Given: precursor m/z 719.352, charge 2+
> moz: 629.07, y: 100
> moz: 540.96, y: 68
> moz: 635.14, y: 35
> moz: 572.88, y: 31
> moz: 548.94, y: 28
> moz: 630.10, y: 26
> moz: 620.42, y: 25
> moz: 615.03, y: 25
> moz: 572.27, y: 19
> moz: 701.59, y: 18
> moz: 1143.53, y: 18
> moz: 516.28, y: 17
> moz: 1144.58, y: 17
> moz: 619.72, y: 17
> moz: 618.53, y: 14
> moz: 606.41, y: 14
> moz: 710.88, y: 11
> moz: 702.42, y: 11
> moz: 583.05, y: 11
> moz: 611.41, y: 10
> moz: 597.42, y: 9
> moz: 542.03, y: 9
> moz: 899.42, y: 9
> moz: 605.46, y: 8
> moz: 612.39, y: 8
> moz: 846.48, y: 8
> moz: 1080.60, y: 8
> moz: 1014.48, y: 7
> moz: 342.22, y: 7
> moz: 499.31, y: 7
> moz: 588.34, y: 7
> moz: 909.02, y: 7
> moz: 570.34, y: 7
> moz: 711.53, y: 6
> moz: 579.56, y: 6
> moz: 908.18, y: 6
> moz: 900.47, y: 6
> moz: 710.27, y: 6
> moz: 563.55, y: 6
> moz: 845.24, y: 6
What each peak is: 583.05: y10++; 618.53: y11++ +A; 499.31: b5; 899.42: b9; 1014.48: b10 +D; 1143.53: b11 +E; 572.27: b11++; 629.07: b12++ +L; 710.27: parent-H2O++
Best candidate: TTAPKPTMADELY - 99%
PTMs: none
Calculated mass: 1436.6857 Da
Explained intensity: 29%
Protein: Glycine amidinotransferase, mitochondrial (GATM, P50440)
Protein's organism: Homo sapiens
Neutral mass: 1436.689 Da
Residues the ladder does not order: P4-K5, P6-A9

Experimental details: The sample analysed here came from Homo sapiens. Protease: chymotrypsin. Fragmentation mode: CID. MS2 resolution: low (0.5 m/z tolerance).